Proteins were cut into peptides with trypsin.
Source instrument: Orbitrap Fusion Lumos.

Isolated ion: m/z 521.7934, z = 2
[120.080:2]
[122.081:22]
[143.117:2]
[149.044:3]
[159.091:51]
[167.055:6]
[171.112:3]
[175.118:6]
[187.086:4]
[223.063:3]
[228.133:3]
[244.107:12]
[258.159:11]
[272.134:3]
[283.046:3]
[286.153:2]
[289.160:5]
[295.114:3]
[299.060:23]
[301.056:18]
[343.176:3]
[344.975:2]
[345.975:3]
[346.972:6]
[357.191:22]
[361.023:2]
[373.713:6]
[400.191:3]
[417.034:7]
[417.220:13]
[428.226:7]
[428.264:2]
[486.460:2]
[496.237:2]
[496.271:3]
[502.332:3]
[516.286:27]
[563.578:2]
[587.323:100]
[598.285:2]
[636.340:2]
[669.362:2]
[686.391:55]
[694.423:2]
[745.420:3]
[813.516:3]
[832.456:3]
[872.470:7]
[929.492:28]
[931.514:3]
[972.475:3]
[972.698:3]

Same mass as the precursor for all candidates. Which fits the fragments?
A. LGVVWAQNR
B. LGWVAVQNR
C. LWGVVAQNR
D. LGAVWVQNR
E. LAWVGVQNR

B fits best. Matched b and y fragment ions: 6 for A, 10 for B, 7 for C, 7 for D and 5 for E.

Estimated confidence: firm, 99%
Peak assignments:
  587.323 y5+
  686.391 y6+
  159.091 W immonium
  929.492 y8+
  516.286 y4+
  357.191 b3+
  417.220 y3+
  244.107 int(GW)
  258.159 int(WV-CO)
  872.470 y7+
  428.226 y7-NH3++
  175.118 y1+
  289.160 y2+
  228.133 int(VQ)
  400.191 y3-NH3+
  171.112 b2+
  343.176 int(GWV)
  272.134 y2-NH3+
  669.362 y6-NH3+
  286.153 int(WV)
  143.117 a2+